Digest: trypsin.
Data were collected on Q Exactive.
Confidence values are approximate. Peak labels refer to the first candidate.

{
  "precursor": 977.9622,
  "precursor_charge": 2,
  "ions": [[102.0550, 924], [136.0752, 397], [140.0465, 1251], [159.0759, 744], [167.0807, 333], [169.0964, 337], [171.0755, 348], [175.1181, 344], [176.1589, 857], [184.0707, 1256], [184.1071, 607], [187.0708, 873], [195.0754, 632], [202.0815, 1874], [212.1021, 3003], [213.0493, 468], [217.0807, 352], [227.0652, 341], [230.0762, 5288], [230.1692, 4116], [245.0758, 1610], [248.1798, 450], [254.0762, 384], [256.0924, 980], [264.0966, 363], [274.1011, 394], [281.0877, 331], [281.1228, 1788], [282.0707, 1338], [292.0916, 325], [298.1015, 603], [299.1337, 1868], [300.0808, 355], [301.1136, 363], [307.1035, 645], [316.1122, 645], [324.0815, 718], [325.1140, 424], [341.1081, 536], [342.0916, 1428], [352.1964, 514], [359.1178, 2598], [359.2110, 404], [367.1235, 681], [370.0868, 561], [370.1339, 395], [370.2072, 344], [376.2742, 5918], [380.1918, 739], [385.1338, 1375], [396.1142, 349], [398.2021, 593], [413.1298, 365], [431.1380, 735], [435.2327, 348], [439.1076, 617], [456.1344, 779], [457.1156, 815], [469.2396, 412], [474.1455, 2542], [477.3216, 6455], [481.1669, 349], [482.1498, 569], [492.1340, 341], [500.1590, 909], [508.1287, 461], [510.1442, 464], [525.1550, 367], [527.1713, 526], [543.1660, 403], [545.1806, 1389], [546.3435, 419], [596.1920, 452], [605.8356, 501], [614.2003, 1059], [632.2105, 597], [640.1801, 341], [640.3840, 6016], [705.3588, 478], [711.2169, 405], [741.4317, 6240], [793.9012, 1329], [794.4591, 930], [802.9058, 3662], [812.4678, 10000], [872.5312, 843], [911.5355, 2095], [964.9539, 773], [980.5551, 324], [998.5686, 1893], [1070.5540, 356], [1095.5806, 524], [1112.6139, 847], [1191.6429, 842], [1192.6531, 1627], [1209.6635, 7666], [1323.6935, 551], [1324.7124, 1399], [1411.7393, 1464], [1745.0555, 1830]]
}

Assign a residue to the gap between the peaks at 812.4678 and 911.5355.
Subtraction gives 99.0677, which matches the residue mass of valine (V) (99.0684).

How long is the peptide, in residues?
Residue count: 16.

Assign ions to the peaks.
376.27 (y1 +K[+229.1629]) | 477.32 (y2 +T) | 640.38 (y3 +Y) | 741.43 (y4 +T) | 812.47 (y5 +A) | 911.54 (y6 +V) | 998.57 (y7 +S) | 1112.61 (y8 +N) | 1209.66 (y9 +P) | 1323.69 (y10 +N) | 230.08 (b2 +ND) | 359.12 (b3 +E) | 474.15 (b4 +D) | 545.18 (b5 +A) | 632.21 (b6 +S) | 794.46 (y5-H2O) | 980.56 (y7-H2O) | 1095.58 (y8-NH3) | 1191.64 (y9-H2O) | 213.05 (b2-NH3) | 341.11 (b3-H2O) | 342.09 (b3-NH3) | 456.13 (b4-H2O) | 457.12 (b4-NH3) | 527.17 (b5-H2O) | 614.20 (b6-H2O) | 202.08 (a2) | 159.08 (internal-AS) | 184.11 (internal-NP-CO) | 187.07 (internal-DA) | 212.10 (internal-NP) | 217.08 (internal-DE-CO) | 227.07 (internal-DE-H2O) | 245.08 (internal-DE) | 256.09 (internal-DAS-H2O) | 274.10 (internal-DAS) | 281.12 (internal-SNP-H2O) | 298.10 (internal-EDA-H2O) | 299.13 (internal-SNP) | 316.11 (internal-EDA) | 398.20 (internal-PNSV) | 431.14 (internal-DEDA) | 469.24 (internal-PNSVA) | 102.06 (Imm-E) | 136.08 (Imm-Y) | 230.17 (tag ion)

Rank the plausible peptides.
NDEDASNPNSVATYTK[+229.1629], probability 0.99

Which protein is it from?
Integrin alpha-2 domain-containing protein (NEMVEDRAFT_v1g238305, A7RHH6), residues 175 to 190.

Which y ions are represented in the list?
y1, y2, y3, y4, y5, y6, y7, y8, y9 and y10.